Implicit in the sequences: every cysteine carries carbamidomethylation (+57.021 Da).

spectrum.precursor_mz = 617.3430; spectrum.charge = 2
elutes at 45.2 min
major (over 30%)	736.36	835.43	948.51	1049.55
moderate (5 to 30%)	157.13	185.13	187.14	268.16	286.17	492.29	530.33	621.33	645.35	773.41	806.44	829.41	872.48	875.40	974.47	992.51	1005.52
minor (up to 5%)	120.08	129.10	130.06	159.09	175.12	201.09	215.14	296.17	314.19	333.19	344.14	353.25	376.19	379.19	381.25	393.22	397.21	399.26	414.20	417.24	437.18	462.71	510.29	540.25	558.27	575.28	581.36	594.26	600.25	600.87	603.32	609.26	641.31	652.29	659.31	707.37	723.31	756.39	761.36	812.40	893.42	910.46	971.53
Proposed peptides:
#1 AITLVDEVFAR (confidence 99%)
Elemental formula: C56H92N14O17
Bond coverage: 8 of 10
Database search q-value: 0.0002
From protein: tRNA-binding domain-containing protein (PPAR00522_LOCUS13356, A0A7S0YII0)
Residues the ladder does not order: A1-I2, F9-A10
Fragment annotation: 175.12 [y1 +R]; 393.22 [y3 +FA]; 492.29 [y4 +V]; 621.33 [y5 +E]; 736.36 [y6 +D]; 835.43 [y7 +V]; 948.51 [y8 +L]; 1049.55 [y9 +T]; 185.13 [b2 +AI]; 286.17 [b3 +T]; 399.26 [b4 +L]; 376.19 [y3-NH3]; 603.32 [y5-H2O]; 268.16 [b3-H2O]; 381.25 [b4-H2O]; 157.13 [a2]; 187.14 [internal-IT-CO]; 215.14 [internal-IT]; 344.14 [internal-VDE]; 120.08 [Imm-F]

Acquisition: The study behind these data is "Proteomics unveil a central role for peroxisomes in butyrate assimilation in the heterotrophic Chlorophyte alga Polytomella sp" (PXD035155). The sample was prepared from Polytomella sp. SAG 198.80. Conditions of this sample: strain: SAG 198.80; material: cells; medium: HAP medium with acetate (1 gC/L); time: exponential growth phase. Digestion enzyme: trypsin. Mass spectrometer: Q Exactive HF.